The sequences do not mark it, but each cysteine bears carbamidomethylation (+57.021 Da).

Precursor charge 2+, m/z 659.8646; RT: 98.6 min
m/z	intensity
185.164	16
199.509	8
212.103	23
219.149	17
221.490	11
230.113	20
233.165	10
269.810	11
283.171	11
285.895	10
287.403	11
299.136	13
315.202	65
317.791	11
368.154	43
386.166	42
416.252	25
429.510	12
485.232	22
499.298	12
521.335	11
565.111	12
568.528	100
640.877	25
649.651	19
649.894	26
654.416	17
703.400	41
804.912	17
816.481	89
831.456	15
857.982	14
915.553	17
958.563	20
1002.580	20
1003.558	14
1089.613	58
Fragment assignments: {"315.202": "y3 +PAK", "416.252": "y4 +T", "703.400": "y7 +SSL", "816.481": "y8 +L", "915.553": "y9 +V", "1002.580": "y10 +S", "1089.613": "y11 +S", "230.113": "b2 +[+43.0058]-SV", "212.103": "b2-H2O", "299.136": "b3-H2O", "386.166": "b4-H2O", "485.232": "b5-H2O"}
Candidate peptides: {"[+43.0058]-SVSSVLSSLTPAK": "firm, 99%"}
Formula: C56H99N15O21
Calculated monoisotopic mass: 1317.7140 Da
Bonds covered: 7 of 12
From protein: Metastasis-associated protein MTA1 (MTA1, Q13330)
Protein positions: 555-567
Residues whose order the peaks leave open: S1-V2, S7-L9, P11-K13

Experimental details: The sample originates from Homo sapiens. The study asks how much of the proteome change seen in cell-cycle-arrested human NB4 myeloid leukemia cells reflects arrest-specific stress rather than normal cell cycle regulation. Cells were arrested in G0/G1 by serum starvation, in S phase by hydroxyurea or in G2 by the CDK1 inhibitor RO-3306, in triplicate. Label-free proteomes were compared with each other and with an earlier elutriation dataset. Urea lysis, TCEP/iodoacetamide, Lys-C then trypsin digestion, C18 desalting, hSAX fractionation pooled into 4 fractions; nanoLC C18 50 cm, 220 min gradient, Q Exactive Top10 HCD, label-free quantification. Conditions of this sample: strain: NB4; material: cells; medium: RPMI-1640; method: label-free nanoLC-MS/MS, Q Exactive, Top10 HCD. Digest: trypsin. Fragmentation mode: HCD.